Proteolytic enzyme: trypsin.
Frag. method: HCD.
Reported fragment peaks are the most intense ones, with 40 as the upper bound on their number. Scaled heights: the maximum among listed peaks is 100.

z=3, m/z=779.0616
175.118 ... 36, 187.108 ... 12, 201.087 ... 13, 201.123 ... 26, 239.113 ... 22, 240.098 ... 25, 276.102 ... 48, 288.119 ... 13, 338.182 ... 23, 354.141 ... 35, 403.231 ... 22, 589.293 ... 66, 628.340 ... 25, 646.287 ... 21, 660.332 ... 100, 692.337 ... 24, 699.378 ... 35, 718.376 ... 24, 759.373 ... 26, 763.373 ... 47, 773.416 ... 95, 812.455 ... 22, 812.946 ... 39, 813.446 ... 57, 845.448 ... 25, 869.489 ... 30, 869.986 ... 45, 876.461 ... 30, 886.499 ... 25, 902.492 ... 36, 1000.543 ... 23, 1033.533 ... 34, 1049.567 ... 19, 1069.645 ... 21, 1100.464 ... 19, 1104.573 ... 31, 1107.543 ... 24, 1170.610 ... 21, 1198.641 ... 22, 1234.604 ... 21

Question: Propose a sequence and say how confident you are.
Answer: GAM[+15.9949]LADAIATVASM[+15.9949]NLIAGELDR
Conf.: confident, 99%
Lower-ranked matches: nothing close

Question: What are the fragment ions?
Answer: y1 (175.118), internal TV (201.123), b3 (276.102), y3 (403.231), y5 (589.293), b7 (646.287), y6 (660.332), b8 (759.373), y7 (773.416), y16-CH4SO(2+) (813.446), y16(2+) (845.448), y8 (886.499), y9 (1000.543), y11-CH4SO (1170.610), y11 (1234.604)

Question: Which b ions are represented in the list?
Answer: b3, b7 and b8.

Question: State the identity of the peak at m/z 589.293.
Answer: At m/z 589.293: y5, corresponding to the last 5 residues (GELDR), charge 1+.

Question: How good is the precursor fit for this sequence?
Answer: The calculated m/z is 779.0593, so the error is +3.0 ppm.